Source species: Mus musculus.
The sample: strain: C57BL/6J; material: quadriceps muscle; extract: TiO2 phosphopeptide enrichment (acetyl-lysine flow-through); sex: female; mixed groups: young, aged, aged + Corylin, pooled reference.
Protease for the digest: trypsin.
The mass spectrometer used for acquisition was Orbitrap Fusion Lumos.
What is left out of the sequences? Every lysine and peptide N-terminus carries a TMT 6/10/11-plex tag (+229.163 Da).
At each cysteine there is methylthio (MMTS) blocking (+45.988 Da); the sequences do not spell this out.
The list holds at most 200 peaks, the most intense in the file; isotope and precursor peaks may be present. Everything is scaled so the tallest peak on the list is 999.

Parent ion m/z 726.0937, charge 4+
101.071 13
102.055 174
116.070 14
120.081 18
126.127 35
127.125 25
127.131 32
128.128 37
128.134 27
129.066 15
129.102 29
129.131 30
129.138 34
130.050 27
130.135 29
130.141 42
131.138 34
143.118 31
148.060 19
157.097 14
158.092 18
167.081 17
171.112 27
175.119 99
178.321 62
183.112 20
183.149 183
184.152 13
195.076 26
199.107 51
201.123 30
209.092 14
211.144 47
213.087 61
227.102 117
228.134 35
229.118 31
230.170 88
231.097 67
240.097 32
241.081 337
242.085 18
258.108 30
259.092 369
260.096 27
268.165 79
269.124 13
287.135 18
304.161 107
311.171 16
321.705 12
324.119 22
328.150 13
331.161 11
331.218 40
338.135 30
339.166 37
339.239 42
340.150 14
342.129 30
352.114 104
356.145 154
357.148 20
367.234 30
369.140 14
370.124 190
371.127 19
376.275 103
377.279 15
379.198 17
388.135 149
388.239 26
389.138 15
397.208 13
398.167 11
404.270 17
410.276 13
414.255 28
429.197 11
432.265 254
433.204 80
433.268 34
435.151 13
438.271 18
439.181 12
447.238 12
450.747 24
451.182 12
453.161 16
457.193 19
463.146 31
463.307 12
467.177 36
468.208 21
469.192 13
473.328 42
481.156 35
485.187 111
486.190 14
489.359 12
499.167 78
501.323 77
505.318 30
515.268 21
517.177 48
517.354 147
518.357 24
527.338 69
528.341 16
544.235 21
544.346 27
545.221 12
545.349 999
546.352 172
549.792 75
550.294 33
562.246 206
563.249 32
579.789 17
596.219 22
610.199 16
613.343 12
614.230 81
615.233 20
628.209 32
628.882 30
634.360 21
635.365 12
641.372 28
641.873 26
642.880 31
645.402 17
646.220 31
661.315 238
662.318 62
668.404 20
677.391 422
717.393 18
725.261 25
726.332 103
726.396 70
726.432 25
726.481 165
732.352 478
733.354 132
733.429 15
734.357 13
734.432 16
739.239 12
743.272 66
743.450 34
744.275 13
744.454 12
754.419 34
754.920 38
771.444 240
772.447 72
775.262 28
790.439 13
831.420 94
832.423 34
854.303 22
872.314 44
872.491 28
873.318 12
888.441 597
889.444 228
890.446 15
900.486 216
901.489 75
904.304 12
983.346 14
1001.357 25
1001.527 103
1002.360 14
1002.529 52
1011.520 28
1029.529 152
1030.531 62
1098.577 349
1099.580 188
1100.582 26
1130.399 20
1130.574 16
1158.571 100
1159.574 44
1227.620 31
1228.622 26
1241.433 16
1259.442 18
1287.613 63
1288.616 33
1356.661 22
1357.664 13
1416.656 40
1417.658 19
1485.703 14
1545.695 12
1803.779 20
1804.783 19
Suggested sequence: TTIPEEEEEEEEEPIGVAVEEER [near certain, 99%]
Modified residues: only the fixed ones
Monoisotopic mass: 2900.3501 Da
Intensity explained: 77%
Bond coverage: 21 of 22
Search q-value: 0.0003
Taxon: Mus musculus
Identified fragments: 102.055 -> immonium E, 126.127 -> reporter, 127.125 -> reporter, 127.131 -> reporter, 128.128 -> reporter, 128.134 -> reporter, 129.102 -> int(GV-CO), 129.131 -> reporter, 129.138 -> reporter, 130.135 -> reporter, 130.141 -> reporter, 131.138 -> reporter, 143.118 -> int(IG-CO), 157.097 -> int(GV), 158.092 -> y1-NH3, 171.112 -> int(IG), 175.119 -> y1, 183.149 -> int(IP-CO), 184.152 -> int(IP-CO) M+1, 199.107 -> int(PE-CO), 201.123 -> int(VE-CO), 209.092 -> int(PE-H2O), 211.144 -> int(IP), 227.102 -> int(PE), 228.134 -> int(GVA), 229.118 -> int(VE), 230.170 -> tag ion, 231.097 -> int(EE-CO), 241.081 -> int(EE-H2O), 242.085 -> int(EE-H2O) M+1, 259.092 -> int(EE), 260.096 -> int(EE) M+1, 268.165 -> int(PIG), 287.135 -> y2-NH3, 304.161 -> y2, 331.161 -> y5^2+, 331.218 -> b1, 338.135 -> int(PEE-H2O), 356.145 -> int(PEE), 357.148 -> int(PEE) M+1, 367.234 -> int(PIGV), 370.124 -> int(EEE-H2O), 371.127 -> int(EEE-H2O) M+1, 388.135 -> int(EEE), 389.138 -> int(EEE) M+1, 397.208 -> int(EPIG), 404.270 -> a2, 414.255 -> b2-H2O, 429.197 -> int(AVEE), 432.265 -> b2, 433.204 -> y3, 433.268 -> b2 M+1, 438.271 -> int(PIGVA), 485.187 -> int(PEEE), 486.190 -> int(PEEE) M+1, 517.177 -> int(EEEE), 517.354 -> a3, 518.357 -> a3 M+1, 527.338 -> b3-H2O, 528.341 -> b3-H2O M+1, 544.235 -> y4-H2O, 545.221 -> y4-NH3, 545.349 -> b3, 546.352 -> b3 M+1, 549.792 -> y10^2+, 550.294 -> y10^2+ M+1, 562.246 -> y4, 563.249 -> y4 M+1, 614.230 -> int(PEEEE), 615.233 -> int(PEEEE) M+1, 661.315 -> y5, 662.318 -> y5 M+1, 732.352 -> y6, 733.354 -> y6 M+1, 734.357 -> y6 M+2, 743.272 -> int(PEEEEE), 743.450 -> a5, 744.275 -> int(PEEEEE) M+1, 744.454 -> a5 M+1, 771.444 -> b5, 772.447 -> b5 M+1, 831.420 -> y7, 832.423 -> y7 M+1, 872.491 -> a6, 888.441 -> y8, 889.444 -> y8 M+1, 890.446 -> y8 M+2, 900.486 -> b6, 901.489 -> b6 M+1, 1001.527 -> y9, 1002.529 -> y9 M+1, 1011.520 -> b7-H2O, 1029.529 -> b7, 1030.531 -> b7 M+1, 1098.577 -> y10, 1099.580 -> y10 M+1, 1100.582 -> y10 M+2, 1130.574 -> a8, 1158.571 -> b8, 1159.574 -> b8 M+1, 1227.620 -> y11, 1228.622 -> y11 M+1, 1287.613 -> b9, 1288.616 -> b9 M+1, 1356.661 -> y12, 1357.664 -> y12 M+1, 1416.656 -> b10, 1417.658 -> b10 M+1, 1485.703 -> y13, 1545.695 -> b11, 1803.779 -> b13, 1804.783 -> b13 M+1